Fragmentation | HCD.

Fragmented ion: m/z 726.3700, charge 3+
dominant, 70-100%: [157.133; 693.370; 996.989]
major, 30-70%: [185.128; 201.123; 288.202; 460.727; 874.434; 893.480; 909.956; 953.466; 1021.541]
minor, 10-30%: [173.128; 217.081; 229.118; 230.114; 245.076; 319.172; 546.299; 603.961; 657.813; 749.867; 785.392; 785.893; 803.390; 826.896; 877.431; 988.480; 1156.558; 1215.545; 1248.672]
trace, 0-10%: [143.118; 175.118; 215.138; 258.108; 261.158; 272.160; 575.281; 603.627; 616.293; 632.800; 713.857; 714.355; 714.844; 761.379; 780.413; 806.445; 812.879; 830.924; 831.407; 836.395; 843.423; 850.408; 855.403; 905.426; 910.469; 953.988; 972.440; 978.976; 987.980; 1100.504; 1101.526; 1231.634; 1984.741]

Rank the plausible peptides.
ALSSASTSSHNLQSIFNIGSR
P(correct): 0.99

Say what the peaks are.
a_2 157.133 | internal LS-28 173.128 | y_1 175.118 | b_2 185.128 | internal LS 201.123 | internal IF 261.158 | b_3 272.160 | y_3 319.172 | y_5 546.299 | y_6 693.370 | y_7 806.445 | y_15^2 830.924 | y_16^2 874.434 | y_8 893.480 | y_17^2 909.956 | y_18^2 953.466 | y_19-18^2 987.980 | y_19-17^2 988.480 | y_19^2 996.989 | y_9 1021.541 | b_12 1156.558 | y_11-17 1231.634 | y_11 1248.672

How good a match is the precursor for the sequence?
By calculation the m/z is 726.3697, which means an error of +0.4 ppm.